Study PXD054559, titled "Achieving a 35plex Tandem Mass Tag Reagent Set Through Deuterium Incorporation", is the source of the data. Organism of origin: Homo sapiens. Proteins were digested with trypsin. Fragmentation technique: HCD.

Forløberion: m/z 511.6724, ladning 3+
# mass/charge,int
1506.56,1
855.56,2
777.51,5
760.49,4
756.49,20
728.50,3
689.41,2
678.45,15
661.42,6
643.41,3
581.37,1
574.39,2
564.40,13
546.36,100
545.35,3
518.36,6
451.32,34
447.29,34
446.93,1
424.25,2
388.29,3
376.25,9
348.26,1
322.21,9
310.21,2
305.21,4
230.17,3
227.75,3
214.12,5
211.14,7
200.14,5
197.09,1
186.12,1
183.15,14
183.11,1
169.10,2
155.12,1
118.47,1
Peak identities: 546.36 = b(3)+, 451.32 = y(1)+, 447.29 = b(2)+, 756.49 = b(5)+, 678.45 = y(3)+, 183.15 = int(PI-CO), 564.40 = y(2)+, 376.25 = b(1)+, 211.14 = int(PI), 518.36 = a(3)+, 661.42 = y(3)-NH3+, 214.12 = int(VN), 777.51 = y(4)+, 760.49 = y(4)-NH3+, 305.21 = cleaved tag, 728.50 = a(5)+, 643.41 = b(4)+, 424.25 = int(PIVN), 310.21 = int(VPI), 855.56 = b(6)+, 348.26 = a(1)+, 186.12 = int(VN-CO)
Plausible peptides: {"[TMTpro]-AAVPIVNLK[TMTpro]": "high, 99%"}
Mods: a TMTpro tag on the N-terminus and a TMTpro tag on K9
Molecular formula: C59[13C]14H127N13[15N]4O17
Intensity explained: 88%
Bonds covered: 8 of 8
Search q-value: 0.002
Neutral mass: 1531.995 Da
Residues whose order the peaks leave open: none